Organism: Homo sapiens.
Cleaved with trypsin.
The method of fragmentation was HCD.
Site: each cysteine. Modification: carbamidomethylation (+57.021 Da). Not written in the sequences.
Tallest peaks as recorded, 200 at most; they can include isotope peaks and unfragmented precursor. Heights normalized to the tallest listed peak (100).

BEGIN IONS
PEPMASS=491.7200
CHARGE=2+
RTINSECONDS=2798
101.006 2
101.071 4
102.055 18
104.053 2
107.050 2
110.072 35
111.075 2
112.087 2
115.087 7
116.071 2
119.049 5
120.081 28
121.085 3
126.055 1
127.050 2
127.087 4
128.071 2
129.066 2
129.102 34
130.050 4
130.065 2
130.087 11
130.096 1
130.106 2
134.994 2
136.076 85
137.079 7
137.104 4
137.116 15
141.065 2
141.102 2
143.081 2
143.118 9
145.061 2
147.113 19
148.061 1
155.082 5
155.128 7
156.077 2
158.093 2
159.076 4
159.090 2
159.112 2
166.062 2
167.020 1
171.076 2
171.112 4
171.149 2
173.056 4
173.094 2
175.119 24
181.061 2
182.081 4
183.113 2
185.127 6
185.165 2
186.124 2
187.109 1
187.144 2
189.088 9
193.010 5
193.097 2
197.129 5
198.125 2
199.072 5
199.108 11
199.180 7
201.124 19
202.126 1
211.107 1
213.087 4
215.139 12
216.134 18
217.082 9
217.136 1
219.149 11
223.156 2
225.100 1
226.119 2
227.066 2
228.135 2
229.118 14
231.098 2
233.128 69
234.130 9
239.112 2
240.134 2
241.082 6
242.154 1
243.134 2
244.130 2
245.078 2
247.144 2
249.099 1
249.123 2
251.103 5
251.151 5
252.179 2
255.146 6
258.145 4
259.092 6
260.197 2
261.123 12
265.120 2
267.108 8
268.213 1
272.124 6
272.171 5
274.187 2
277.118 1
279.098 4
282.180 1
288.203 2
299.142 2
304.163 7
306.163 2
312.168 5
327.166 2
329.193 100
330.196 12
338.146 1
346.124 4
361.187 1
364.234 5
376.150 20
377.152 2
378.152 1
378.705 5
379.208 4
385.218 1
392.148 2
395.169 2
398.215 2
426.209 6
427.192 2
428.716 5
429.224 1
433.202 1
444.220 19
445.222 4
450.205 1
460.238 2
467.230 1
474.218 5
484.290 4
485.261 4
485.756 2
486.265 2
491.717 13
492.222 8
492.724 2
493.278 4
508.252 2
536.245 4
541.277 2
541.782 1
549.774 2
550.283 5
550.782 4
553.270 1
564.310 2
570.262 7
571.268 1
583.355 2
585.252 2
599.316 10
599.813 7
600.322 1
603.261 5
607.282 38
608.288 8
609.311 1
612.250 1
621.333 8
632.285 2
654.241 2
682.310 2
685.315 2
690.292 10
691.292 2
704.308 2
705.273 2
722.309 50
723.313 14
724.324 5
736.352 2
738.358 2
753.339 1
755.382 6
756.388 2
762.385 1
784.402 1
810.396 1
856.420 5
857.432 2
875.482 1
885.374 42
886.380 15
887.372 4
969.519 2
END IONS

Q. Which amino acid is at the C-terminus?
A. Arginine, written R.

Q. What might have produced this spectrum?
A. PYDYN[Deamidated]GPR (99%)

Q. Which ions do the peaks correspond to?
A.
Imm-R-NH3	112.09
int(GP-CO)	127.09
Imm-Y	136.08
Imm-Y+i	137.08
int(N[Deamidated]G-CO)	145.06
int(GP)	155.08
y1-NH3	158.09
int(N[Deamidated]G)	173.06
y1	175.12
a2	233.13
a2+i	234.13
int(YD-CO)	251.10
y2-NH3	255.15
b2	261.12
y2	272.17
int(YD)	279.10
y3-NH3	312.17
y3	329.19
y3+i	330.20
b3	376.15
b3+i	377.15
b3+2i	378.15
y4-H2O	426.21
y4-NH3	427.19
y4	444.22
y4+i	445.22
prec^2	491.72
prec^2+i	492.22
prec^2+2i	492.72
y5	607.28
y5+i	608.29
b5	654.24
y6	722.31
y6+i	723.31
y7	885.37
y7+i	886.38

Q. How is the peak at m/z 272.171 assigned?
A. For m/z 272.171, the assignment is y2: the last 2 residues (PR), charge 1+.

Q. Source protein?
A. Protein disulfide-isomerase A4 (PDIA4, P13667), residues 263 to 270.

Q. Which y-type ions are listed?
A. y1, y2, y3, y4, y5, y6 and y7.

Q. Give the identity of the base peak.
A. The ion at m/z 329.193 is y3, corresponding to the last 3 residues (GPR), charge 1+.